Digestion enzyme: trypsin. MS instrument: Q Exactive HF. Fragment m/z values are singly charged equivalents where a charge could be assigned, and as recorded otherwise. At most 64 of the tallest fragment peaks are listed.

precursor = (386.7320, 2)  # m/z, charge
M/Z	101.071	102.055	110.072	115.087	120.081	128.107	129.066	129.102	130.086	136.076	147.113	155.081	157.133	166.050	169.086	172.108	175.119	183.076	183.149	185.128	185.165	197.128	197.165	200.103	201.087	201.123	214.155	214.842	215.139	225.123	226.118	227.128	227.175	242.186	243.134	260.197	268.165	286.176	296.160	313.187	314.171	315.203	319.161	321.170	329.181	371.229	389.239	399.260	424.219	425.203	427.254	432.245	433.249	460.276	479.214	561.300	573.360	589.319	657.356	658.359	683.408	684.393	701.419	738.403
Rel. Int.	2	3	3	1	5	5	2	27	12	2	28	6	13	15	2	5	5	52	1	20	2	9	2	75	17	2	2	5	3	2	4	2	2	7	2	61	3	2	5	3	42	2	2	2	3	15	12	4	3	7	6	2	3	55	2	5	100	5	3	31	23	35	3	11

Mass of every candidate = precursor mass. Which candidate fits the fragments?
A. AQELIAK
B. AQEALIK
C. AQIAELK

AQIAELK, choice C. Matched b and y ions stand at 4 for A, 5 for B and 8 for C.

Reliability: 99%
Marked peaks:
147.113: y(1)
260.197: y(2)
389.239: y(3)
460.276: y(4)
573.360: y(5)
701.419: y(6)
200.103: b(2)
313.187: b(3)
129.102: y(1)-H2O
130.086: y(1)-NH3
242.186: y(2)-H2O
371.229: y(3)-H2O
683.408: y(6)-H2O
684.393: y(6)-NH3
183.076: b(2)-NH3
296.160: b(3)-NH3
172.108: a(2)
157.133: int. IA-CO
185.128: int. IA
201.087: int. AE
215.139: int. EL-CO
225.123: int. EL-H2O
243.134: int. EL
314.171: int. IAE
427.254: int. IAEL
101.071: Q immonium
102.055: E immonium